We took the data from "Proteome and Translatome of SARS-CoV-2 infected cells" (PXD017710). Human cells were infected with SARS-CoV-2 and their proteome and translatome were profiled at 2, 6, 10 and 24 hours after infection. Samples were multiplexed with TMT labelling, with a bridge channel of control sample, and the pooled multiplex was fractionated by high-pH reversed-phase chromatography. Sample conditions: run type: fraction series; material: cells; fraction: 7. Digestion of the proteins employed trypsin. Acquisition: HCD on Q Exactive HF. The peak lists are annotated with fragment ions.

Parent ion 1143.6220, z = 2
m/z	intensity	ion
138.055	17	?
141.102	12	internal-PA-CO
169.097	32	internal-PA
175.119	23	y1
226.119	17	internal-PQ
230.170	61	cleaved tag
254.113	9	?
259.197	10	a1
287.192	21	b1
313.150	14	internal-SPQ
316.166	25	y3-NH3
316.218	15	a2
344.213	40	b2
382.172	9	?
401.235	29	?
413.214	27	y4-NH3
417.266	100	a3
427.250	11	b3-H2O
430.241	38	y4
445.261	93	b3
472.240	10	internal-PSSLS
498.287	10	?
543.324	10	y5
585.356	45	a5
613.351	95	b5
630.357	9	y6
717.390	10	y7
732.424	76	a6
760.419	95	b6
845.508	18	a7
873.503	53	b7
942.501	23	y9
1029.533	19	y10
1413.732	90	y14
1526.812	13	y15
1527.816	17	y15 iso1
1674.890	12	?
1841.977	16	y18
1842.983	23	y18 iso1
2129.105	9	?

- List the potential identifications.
  (+229.16)-GGTPAFLPSSLSPQSSLPASR
Confidence in the match: 99%
Other contenders: n/a

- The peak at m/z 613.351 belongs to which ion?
  The peak at m/z 613.351 comes from b5, that is, the first 5 residues (GGTPA), charge 1+.

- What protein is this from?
  PDZ and LIM domain protein 2 (PDLIM2, Q96JY6), residues 255 to 275.

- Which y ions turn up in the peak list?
  y1, y4, y5, y6, y7, y9, y10, y14, y15 and y18.

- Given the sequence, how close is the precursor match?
  m/z calculated: 1143.6182. Resulting error: +3.3 ppm.